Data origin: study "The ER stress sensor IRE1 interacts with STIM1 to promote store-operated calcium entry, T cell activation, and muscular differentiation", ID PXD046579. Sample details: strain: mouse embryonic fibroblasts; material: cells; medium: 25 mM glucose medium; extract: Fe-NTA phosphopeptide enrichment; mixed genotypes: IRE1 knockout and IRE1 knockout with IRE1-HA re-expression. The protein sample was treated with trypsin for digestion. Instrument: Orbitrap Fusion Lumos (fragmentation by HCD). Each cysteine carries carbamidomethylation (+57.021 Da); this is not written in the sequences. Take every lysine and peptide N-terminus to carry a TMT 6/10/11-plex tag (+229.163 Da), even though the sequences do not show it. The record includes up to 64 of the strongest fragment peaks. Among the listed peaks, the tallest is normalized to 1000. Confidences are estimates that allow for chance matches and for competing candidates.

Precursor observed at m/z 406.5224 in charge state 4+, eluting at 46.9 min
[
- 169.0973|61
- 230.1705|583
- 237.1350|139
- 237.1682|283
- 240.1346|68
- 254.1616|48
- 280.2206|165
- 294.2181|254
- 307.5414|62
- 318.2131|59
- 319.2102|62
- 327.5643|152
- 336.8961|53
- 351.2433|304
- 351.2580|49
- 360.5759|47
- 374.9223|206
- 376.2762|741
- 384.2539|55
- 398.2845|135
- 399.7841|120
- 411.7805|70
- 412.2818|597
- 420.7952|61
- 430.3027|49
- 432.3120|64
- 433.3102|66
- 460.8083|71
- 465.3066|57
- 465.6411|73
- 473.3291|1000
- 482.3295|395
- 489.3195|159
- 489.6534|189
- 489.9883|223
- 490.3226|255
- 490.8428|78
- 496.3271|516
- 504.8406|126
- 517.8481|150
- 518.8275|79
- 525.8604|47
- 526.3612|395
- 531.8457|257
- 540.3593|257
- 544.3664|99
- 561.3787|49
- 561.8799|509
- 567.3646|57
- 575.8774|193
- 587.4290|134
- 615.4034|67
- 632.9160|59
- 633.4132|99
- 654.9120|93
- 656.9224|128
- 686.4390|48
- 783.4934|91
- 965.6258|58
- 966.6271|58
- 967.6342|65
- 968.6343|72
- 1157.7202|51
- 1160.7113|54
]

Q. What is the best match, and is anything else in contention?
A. KPRPAAAPK (confident)

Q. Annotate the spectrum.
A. 169.0973 int(PA), 230.1705 tag ion, 237.1682 y2^2+, 240.1346 int(PAA), 254.1616 int(PR), 294.2181 b1^2+, 336.8961 b5^3+, 360.5759 b6^3+, 376.2762 y1, 384.2539 b7^3+, 412.2818 b3-NH3^2+, 420.7952 b3^2+, 460.8083 b4-NH3^2+, 473.3291 y2, 496.3271 b5-NH3^2+, 504.8406 b5^2+, 518.8275 y8^2+, 531.8457 b6-NH3^2+, 540.3593 b6^2+, 544.3664 y3, 567.3646 b7-NH3^2+, 575.8774 b7^2+, 587.4290 b1, 615.4034 y4, 686.4390 y5, 783.4934 y6

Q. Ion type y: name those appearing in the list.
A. y1, y2, y3, y4, y5, y6 and y8.

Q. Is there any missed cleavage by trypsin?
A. No missed sites.